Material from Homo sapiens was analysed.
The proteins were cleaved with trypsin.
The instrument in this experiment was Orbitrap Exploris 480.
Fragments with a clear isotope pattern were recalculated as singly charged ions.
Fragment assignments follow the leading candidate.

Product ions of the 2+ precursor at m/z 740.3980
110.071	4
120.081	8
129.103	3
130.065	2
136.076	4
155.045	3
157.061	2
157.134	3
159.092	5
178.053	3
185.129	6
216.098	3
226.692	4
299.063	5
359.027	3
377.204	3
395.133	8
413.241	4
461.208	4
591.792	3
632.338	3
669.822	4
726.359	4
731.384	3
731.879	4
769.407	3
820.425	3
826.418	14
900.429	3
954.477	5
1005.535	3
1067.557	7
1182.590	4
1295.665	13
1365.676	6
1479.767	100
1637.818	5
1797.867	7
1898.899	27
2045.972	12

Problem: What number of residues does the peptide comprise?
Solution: Residue count: 14.

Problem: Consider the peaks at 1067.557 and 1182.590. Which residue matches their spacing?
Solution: Taking the difference yields 115.033, in agreement with aspartate (D), residue mass 115.027.

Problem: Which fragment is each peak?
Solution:
  110.07 imm H
  157.13 a2+
  185.13 b2+
  413.24 b4+
  591.79 y11++
  632.34 y6+
  826.42 y8+
  954.48 y9+
  1067.56 y10+
  1182.59 y11+
  1295.67 y12+

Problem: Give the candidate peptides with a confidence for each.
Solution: ALLDLQGHLDAASR (confidence 99%)